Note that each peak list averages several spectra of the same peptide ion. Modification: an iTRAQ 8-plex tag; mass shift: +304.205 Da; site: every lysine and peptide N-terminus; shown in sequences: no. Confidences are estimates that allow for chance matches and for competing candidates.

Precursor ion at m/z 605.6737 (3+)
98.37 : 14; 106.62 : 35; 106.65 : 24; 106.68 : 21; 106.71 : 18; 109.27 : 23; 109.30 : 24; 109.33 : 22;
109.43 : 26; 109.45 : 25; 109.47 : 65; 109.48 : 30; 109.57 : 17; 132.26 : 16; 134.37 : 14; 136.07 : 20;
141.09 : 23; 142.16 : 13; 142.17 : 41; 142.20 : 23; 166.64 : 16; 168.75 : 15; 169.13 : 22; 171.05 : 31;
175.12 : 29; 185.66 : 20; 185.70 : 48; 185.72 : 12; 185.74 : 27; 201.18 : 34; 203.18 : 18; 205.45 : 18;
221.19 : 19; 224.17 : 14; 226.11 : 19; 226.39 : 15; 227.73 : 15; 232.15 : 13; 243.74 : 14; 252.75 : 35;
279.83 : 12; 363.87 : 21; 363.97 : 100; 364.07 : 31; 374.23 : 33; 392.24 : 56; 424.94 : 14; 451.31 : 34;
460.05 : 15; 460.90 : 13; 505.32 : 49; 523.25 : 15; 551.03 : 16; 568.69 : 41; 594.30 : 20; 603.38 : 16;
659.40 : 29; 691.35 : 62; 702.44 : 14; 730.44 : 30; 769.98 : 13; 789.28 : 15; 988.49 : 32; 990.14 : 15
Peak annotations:
175.12 y1
226.11 internal-PGA
232.15 y2
392.24 b1
505.32 b2
523.25 y5
594.30 y6
659.40 b4
691.35 y7
702.44 a5
730.44 b5
988.49 y10
Sequence: SIPGAPPVTPAGSFGR
Estimated confidence: high
Runners-up: none close
Modifications: only the fixed ones | Molecular formula: C75[13C]7H131N22[15N]O23 | Calculated monoisotopic mass: 1813.9993 Da | Matched intensity: 23% | Bonds covered: 10 of 15 | From protein: NPL4-like protein 2 (At2g47970, O82264) | Location: 92-107 | Residues whose order the peaks leave open: P3-G4, P7-T9, G12-F14

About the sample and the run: organism=Arabidopsis thaliana. How were the ions fragmented? By HCD.